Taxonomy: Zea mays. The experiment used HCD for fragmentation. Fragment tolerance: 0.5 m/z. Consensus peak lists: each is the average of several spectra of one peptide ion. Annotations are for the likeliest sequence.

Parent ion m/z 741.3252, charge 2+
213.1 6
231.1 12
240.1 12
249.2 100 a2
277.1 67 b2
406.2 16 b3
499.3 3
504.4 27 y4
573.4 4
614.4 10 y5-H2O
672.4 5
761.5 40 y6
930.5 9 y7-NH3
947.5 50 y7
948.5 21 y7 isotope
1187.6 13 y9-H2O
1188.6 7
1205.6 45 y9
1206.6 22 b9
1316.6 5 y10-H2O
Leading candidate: FEEEWEQLDEK (99%)
Modifications: none
Calculated mass: 1480.6358 Da
Backbone bonds with an ion: 6 of 10